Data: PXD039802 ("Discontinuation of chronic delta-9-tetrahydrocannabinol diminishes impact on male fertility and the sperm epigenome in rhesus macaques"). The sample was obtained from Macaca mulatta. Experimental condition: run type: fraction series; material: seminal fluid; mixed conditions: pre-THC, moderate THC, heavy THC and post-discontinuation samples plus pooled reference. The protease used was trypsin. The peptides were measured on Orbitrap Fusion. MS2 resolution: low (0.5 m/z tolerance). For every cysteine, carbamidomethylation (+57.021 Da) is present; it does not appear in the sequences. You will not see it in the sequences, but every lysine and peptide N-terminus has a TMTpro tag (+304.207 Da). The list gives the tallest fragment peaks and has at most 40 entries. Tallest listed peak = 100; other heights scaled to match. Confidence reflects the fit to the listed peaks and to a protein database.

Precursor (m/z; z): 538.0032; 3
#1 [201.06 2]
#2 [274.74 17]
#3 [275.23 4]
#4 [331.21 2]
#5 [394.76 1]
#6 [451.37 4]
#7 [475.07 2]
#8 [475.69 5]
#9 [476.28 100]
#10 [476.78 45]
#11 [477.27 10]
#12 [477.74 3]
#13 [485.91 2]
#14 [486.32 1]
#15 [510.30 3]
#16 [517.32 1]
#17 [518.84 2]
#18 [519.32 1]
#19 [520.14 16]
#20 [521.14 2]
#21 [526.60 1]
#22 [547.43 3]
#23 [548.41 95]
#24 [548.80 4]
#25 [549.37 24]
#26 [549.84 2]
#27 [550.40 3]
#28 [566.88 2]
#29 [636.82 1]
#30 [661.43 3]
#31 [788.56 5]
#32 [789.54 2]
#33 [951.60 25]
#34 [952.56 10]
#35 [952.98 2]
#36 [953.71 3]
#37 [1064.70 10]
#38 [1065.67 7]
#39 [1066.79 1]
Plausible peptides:
* QLELYLPK (0.99)
Calculated mass: 1610.9893 Da
Mass error: -0.9 ppm
Explained intensity: 65%
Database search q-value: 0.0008
Precursor neutral mass: 1610.988 Da
Residues the ladder does not order: Q1-L4
Ion assignments:
#1 [201.06 2] "unassigned"
#2 [274.74 17] "y2(2+)"
#3 [275.23 4] "unassigned"
#4 [331.21 2] "unassigned"
#5 [394.76 1] "unassigned"
#6 [451.37 4] "y1"
#7 [475.07 2] "unassigned"
#8 [475.69 5] "unassigned"
#9 [476.28 100] "b5(2+)"
#10 [476.78 45] "unassigned"
#11 [477.27 10] "unassigned"
#12 [477.74 3] "unassigned"
#13 [485.91 2] "unassigned"
#14 [486.32 1] "unassigned"
#15 [510.30 3] "unassigned"
#16 [517.32 1] "unassigned"
#17 [518.84 2] "unassigned"
#18 [519.32 1] "unassigned"
#19 [520.14 16] "unassigned"
#20 [521.14 2] "unassigned"
#21 [526.60 1] "unassigned"
#22 [547.43 3] "unassigned"
#23 [548.41 95] "y2"
#24 [548.80 4] "unassigned"
#25 [549.37 24] "unassigned"
#26 [549.84 2] "unassigned"
#27 [550.40 3] "unassigned"
#28 [566.88 2] "unassigned"
#29 [636.82 1] "unassigned"
#30 [661.43 3] "y3"
#31 [788.56 5] "b4"
#32 [789.54 2] "b4 M+1"
#33 [951.60 25] "b5"
#34 [952.56 10] "b5 M+1"
#35 [952.98 2] "unassigned"
#36 [953.71 3] "unassigned"
#37 [1064.70 10] "b6"
#38 [1065.67 7] "b6 M+1"
#39 [1066.79 1] "unassigned"